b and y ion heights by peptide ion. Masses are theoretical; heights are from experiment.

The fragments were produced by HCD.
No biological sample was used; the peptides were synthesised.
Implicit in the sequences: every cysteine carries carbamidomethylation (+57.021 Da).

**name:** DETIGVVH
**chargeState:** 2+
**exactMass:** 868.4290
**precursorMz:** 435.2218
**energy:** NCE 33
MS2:
156.077,999 "y1";
245.077,367 "b2";
255.145,410 "y2";
262.663,14 "y5²⁺";
346.124,97 "b3";
354.214,31 "y3";
411.235,406 "y4";
524.319,122 "y5";
625.367,130 "y6"

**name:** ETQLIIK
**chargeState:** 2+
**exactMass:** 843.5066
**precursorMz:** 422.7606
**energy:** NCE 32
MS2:
147.113,926 "y1";
231.098,12 "b2";
260.197,999 "y2";
358.239,8 "y6²⁺";
359.156,42 "b3";
373.281,435 "y3";
472.240,11 "b4";
486.365,433 "y4";
614.424,189 "y5";
715.471,71 "y6"

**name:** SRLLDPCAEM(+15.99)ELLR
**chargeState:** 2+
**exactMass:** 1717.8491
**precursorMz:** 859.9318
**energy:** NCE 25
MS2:
175.119,39 "y1";
244.140,8 "b2";
288.203,6 "y2";
401.287,20 "y3";
470.309,8 "b4";
567.768,6 "y9²⁺";
585.336,999 "b5";
677.365,22 "y5";
842.419,31 "b7";
1042.499,10 "b9";
1134.528,677 "y9";
1318.577,8 "b11";
1544.745,10 "b13"

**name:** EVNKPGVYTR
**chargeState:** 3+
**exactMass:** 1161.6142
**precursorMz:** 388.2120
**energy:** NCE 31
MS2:
175.119,173 "y1";
220.119,96 "y3²⁺";
276.167,271 "y2";
346.690,254 "y6²⁺";
410.737,142 "y7²⁺";
439.230,875 "y3";
467.759,73 "y8²⁺";
538.298,116 "y4";
595.320,312 "y5";
692.373,999 "y6"

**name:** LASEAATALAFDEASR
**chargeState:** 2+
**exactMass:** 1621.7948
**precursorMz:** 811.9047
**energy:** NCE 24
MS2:
175.119,50 "y1";
185.128,189 "b2";
262.151,98 "y2";
272.160,115 "b3";
333.188,92 "y3";
401.203,168 "b4";
462.231,148 "y4";
472.240,269 "b5";
540.770,4 "y10²⁺";
543.277,235 "b6";
576.288,5 "y11²⁺";
577.258,269 "y5";
611.807,9 "y12²⁺";
644.325,183 "b7";
676.328,16 "y13²⁺";
715.362,267 "b8";
719.844,60 "y14²⁺";
724.326,644 "y6";
755.363,11 "y15²⁺";
795.363,999 "y7";
828.446,158 "b9";
899.483,92 "b10";
908.447,822 "y8";
979.484,571 "y9";
1046.552,19 "b11";
1080.532,676 "y10";
1151.569,457 "y11";
1161.579,10 "b12";
1222.606,231 "y12";
1290.621,6 "b13";
1351.649,45 "y13";
1361.658,7 "b14";
1438.681,81 "y14";
1448.690,3 "b15";
1509.718,11 "y15"

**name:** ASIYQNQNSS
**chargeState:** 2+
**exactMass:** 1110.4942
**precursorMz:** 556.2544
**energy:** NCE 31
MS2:
106.050,574 "y1";
159.076,566 "b2";
193.082,999 "y2";
272.160,765 "b3";
307.125,308 "y3";
435.224,226 "b4";
549.226,370 "y5";
563.282,168 "b5";
805.384,265 "b7";
919.427,107 "b8"

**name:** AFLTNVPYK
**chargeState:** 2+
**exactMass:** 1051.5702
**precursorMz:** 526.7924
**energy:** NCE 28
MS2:
147.113,49 "y1";
219.113,618 "b2";
310.176,46 "y2";
332.197,72 "b3";
361.198,4 "y6²⁺";
407.229,699 "y3";
417.740,82 "y7²⁺";
433.245,26 "b4";
491.274,26 "y8²⁺";
506.297,80 "y4";
547.287,9 "b5";
620.340,186 "y5";
646.356,24 "b6";
721.388,774 "y6";
743.409,2 "b7";
834.472,999 "y7";
981.540,33 "y8"

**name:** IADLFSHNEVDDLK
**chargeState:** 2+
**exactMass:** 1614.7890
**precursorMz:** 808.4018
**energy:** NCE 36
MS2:
147.113,413 "y1";
185.128,204 "b2";
260.197,452 "y2";
300.155,999 "b3";
375.224,126 "y3";
413.239,53 "b4";
485.235,70 "y8²⁺";
490.251,118 "y4";
528.751,57 "y9²⁺";
560.308,41 "b5";
589.319,83 "y5";
602.286,44 "y10²⁺";
647.340,7 "b6";
658.828,29 "y11²⁺";
678.807,6 "b12²⁺";
716.341,29 "y12²⁺";
718.362,78 "y6";
751.860,39 "y13²⁺";
784.399,45 "b7";
832.405,196 "y7";
898.442,63 "b8";
969.464,148 "y8";
1027.484,85 "b9";
1056.496,217 "y9";
1126.553,32 "b10";
1203.564,127 "y10";
1241.580,25 "b11";
1316.648,19 "y11";
1356.607,102 "b12";
1431.675,30 "y12";
1469.691,8 "b13";
1502.712,12 "y13"